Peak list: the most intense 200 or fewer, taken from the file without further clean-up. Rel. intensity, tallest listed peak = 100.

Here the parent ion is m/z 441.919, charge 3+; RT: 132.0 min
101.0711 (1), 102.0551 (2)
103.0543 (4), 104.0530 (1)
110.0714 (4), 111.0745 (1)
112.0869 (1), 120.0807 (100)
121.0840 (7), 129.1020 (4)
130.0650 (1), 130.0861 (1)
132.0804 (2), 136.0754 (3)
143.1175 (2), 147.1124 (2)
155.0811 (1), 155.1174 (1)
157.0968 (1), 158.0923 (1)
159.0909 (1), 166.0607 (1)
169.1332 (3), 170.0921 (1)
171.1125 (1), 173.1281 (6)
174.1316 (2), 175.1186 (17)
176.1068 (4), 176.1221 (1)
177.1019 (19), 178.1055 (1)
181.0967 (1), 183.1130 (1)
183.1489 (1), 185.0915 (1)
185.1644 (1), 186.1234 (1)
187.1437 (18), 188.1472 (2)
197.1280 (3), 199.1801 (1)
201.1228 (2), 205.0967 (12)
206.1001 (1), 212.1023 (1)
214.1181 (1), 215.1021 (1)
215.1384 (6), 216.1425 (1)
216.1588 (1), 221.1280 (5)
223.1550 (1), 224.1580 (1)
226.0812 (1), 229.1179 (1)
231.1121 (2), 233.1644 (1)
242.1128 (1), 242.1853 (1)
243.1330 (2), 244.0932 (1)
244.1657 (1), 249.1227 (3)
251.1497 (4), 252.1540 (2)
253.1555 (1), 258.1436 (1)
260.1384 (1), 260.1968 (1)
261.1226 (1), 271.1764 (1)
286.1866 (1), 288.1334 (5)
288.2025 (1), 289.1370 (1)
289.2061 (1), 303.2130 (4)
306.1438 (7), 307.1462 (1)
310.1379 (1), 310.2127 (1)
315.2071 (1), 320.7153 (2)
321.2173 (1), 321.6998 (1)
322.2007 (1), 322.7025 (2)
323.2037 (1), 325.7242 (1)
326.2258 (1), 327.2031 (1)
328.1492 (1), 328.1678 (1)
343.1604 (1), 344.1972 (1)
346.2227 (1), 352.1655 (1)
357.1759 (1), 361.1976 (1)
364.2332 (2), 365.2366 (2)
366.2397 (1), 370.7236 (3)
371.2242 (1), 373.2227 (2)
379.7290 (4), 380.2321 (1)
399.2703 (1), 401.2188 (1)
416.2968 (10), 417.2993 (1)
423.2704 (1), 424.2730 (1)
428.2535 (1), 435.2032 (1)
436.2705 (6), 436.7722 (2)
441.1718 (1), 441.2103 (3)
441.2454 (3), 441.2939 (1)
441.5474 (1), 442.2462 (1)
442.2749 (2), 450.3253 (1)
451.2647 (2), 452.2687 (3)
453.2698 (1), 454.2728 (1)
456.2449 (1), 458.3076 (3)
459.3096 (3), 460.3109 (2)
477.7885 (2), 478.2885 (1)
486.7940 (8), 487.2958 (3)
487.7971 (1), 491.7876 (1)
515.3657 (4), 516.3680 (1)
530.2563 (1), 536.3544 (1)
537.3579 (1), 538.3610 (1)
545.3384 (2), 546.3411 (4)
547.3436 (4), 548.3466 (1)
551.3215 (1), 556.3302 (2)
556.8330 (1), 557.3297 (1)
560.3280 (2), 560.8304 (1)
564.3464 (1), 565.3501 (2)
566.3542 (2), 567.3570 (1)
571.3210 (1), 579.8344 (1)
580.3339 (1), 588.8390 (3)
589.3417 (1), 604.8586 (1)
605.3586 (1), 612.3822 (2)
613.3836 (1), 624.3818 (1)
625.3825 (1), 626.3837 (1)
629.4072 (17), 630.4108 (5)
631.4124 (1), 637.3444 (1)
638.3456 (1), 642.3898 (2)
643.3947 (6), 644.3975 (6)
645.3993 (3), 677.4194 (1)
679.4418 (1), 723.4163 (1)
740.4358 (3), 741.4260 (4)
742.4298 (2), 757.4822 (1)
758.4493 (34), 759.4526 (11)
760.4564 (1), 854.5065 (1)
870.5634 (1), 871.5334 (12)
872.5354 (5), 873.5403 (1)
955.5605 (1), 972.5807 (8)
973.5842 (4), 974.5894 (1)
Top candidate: no peptide assigned
Neutral mass: 1322.735 Da

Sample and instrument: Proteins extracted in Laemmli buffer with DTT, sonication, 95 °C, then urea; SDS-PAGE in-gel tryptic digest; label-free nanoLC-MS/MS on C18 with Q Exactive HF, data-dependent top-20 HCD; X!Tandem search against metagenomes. The sample: organism: microbial mat metagenome (Epsilon- and Gammaproteobacteria); material: filamentous microbial biofilm; setting: shallow-water marine gas vent, about 3 m depth; extract: total protein, Laemmli buffer and urea, in-gel trypsin digest; method: label-free nanoLC-MS/MS, C18, Q Exactive HF, data-dependent acquisition. The protein sample was treated with trypsin for digestion.